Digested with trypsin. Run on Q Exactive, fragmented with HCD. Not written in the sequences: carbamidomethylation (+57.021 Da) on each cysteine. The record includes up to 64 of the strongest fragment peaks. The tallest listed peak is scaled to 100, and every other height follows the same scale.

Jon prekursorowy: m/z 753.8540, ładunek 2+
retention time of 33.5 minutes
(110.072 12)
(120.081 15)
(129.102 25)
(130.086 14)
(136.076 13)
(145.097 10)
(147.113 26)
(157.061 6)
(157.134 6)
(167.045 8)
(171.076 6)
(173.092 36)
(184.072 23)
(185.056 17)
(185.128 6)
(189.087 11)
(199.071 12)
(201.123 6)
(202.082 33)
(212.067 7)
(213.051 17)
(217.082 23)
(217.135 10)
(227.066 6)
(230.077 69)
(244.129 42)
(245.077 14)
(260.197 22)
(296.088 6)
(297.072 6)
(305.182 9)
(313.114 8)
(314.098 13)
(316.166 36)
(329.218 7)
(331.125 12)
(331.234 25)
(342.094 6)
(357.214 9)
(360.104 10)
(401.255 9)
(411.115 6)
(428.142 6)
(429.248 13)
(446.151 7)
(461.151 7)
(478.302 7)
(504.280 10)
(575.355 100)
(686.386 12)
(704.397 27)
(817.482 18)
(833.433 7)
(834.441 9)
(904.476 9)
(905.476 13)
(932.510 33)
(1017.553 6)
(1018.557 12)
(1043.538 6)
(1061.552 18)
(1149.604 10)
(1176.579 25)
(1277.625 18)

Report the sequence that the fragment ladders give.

With a charge of 2+, the precursor at m/z 753.8540 amounts to 1505.693 Da as a neutral molecule.

y-ion ladder, read starting at the C-terminus, from H2O plus a proton (19.018):
y1 147.113: +128.095 = K
y2 260.197: +113.084 = L/I
y3 331.234: +71.037 = A
y4 478.302: +147.068 = F
y5 575.355: +97.053 = P
y6 704.397: +129.042 = E
y7 817.482: +113.085 = L/I
y8 932.510: +115.028 = D
y9 1061.552: +129.042 = E
y10 1176.579: +115.027 = D
y11 1277.625: +101.046 = T
Intact peptide (MH+) less the final y ion: 229.08 = possibly D + N (order not shown)

The b series is read from the N-terminus and starts from a proton (1.007):
b2 230.077: +229.070 = possibly D + N (order not shown)
b3 331.125: +101.048 = T
b4 446.151: +115.026 = D

Partial sequence: <229.070>TDEDLEPFALK. Read L as L or I.

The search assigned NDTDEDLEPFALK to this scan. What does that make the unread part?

229.070 Da is ND, whose residues add up to 229.070.
Whole peptide: calculated 1505.689 Da, measured 1505.693.

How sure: 0.99
Interpreted peaks: Imm-F 120.08, y_1-H2O 129.10, y_1-NH3 130.09, y_1 147.11, int. AL-CO 157.13, int. AL 185.13, int. DT-CO 189.09, int. DT-H2O 199.07, a_2 202.08, b_2-H2O 212.07, b_2-NH3 213.05, int. DT 217.08, int. DE-H2O 227.07, b_2 230.08, int. DE 245.08, y_2 260.20, b_3-H2O 313.11, b_3-NH3 314.10, int. PFA 316.17, b_3 331.13, y_3 331.23, int. DED-H2O 342.09, int. DED 360.10, b_4-H2O 428.14, int. PFAL 429.25, b_4 446.15, int. DTDE 461.15, y_4 478.30, y_5 575.36, y_6-H2O 686.39, y_6 704.40, y_7 817.48, y_8 932.51, y_9-H2O 1043.54, y_9 1061.55, y_10 1176.58, y_11 1277.63